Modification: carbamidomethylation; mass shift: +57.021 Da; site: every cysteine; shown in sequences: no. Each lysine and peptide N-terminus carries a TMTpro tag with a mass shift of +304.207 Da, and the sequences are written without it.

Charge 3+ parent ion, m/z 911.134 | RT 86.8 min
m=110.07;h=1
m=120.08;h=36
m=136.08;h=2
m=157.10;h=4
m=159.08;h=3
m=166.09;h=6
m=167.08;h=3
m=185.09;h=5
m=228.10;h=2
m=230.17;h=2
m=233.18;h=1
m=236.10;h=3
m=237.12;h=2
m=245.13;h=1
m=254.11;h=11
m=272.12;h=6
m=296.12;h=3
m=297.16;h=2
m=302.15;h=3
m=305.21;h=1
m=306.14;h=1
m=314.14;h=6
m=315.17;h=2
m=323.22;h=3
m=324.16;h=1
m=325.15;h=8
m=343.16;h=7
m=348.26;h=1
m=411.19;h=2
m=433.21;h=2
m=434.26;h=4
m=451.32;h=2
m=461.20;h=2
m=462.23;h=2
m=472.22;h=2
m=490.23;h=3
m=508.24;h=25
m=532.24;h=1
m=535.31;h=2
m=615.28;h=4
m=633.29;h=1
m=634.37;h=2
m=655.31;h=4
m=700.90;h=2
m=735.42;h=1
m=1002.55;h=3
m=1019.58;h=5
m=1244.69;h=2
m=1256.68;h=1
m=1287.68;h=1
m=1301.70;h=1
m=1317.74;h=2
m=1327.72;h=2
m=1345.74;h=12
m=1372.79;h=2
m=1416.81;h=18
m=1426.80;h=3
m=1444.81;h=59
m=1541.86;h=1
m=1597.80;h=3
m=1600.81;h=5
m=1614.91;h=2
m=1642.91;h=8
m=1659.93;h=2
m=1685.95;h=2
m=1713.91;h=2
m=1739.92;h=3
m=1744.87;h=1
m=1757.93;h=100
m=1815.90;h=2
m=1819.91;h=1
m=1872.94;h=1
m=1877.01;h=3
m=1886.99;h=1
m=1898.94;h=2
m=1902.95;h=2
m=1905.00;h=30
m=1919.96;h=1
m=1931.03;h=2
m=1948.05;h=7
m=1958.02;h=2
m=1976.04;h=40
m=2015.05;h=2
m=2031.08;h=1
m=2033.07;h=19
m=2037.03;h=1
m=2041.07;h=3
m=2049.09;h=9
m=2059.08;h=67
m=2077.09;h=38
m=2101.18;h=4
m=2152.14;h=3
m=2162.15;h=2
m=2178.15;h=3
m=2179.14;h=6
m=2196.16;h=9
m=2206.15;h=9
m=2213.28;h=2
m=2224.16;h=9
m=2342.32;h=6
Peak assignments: 120.08 [F immonium]; 157.10 [int. PS-28]; 159.08 [int. SA]; 166.09 [y(1)]; 167.08 [int. PS-18]; 185.09 [int. PS]; 237.12 [y(2)]; 245.13 [int. FP]; 254.11 [int. PSS-18]; 272.12 [int. PSS]; 296.12 [int. PTD-18]; 305.21 [intact tag]; 314.14 [int. PTD]; 324.16 [y(3)]; 343.16 [int. PSSA]; 411.19 [y(4)]; 433.21 [int. TFPS]; 434.26 [b(1)]; 461.20 [int. PTDF]; 490.23 [y(5)-18]; 508.24 [y(5)]; 532.24 [int. PTDFA]; 535.31 [b(2)]; 633.29 [int. PTDFAT]; 634.37 [b(3)]; 655.31 [y(6)]; 735.42 [b(4)]; 1002.55 [b(6)-17]; 1019.58 [b(6)]; 1244.69 [b(9)]; 1317.74 [a(10)]; 1327.72 [b(10)-18]; 1345.74 [b(10)]; 1416.81 [a(11)]; 1426.80 [b(11)-18]; 1444.81 [b(11)]; 1541.86 [b(12)]; 1614.91 [a(13)]; 1642.91 [b(13)]; 1739.92 [b(14)-18]; 1757.93 [b(14)]; 1877.01 [a(15)]; 1886.99 [b(15)-18]; 1905.00 [b(15)]; 1948.05 [a(16)]; 1958.02 [b(16)-18]; 1976.04 [b(16)]; 2049.09 [a(17)]; 2059.08 [b(17)-18]; 2077.09 [b(17)]; 2196.16 [a(18)]; 2206.15 [b(18)-18]; 2224.16 [b(18)]
Best candidate: ETVTQRPGATVPTDFATFPSSAF 99%
Chemical formula: C117[13C]7H188N28[15N]2O39; Theoretical neutral mass: 2730.3826 Da; Intensity explained: 82%; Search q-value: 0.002; Neutral mass: 2730.380 Da

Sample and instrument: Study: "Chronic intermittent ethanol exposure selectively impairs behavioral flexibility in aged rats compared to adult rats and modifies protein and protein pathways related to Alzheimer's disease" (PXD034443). Sample source (organism): Rattus norvegicus. Sample details: material: hippocampus; time: aged (70 weeks old at start); tmt mix: ethanol gavage and water gavage rats; fraction: 24. Proteins were digested with trypsin. The data come from Q Exactive HF.